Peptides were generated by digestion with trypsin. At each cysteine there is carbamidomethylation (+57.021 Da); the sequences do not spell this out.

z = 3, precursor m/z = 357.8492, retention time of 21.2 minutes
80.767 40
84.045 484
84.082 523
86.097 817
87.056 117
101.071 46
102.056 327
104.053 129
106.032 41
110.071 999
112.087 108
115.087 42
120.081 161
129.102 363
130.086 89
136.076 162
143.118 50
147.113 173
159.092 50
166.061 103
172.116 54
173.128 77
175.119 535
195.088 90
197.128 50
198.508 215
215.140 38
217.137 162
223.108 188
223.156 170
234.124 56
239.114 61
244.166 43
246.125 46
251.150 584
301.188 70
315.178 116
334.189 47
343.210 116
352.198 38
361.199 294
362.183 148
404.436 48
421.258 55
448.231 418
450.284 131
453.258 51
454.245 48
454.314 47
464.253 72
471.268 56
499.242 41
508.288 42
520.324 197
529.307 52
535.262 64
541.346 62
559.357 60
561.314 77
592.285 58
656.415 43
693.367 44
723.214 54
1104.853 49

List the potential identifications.
IHTQGSSWR (99%)

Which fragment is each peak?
{"y1": 175.119, "y2": 361.199, "y3": 448.231, "y4": 535.262, "y5": 592.285, "b2": 251.150, "b3": 352.198, "b3-H2O": 334.189, "a2": 223.156, "int(HT)": 239.114, "imm(Q-NH3)": 84.045, "imm(L/I)": 86.097, "imm(Q)": 101.071, "imm(H)": 110.071, "imm(R-NH3)": 112.087, "imm(W)": 159.092}

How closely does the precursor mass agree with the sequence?
The expected m/z is 357.8492, making the error 0.0 ppm.

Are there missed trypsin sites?
Zero missed sites.

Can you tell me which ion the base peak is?
The m/z 110.071 peak is imm(H), meaning the immonium ion of histidine.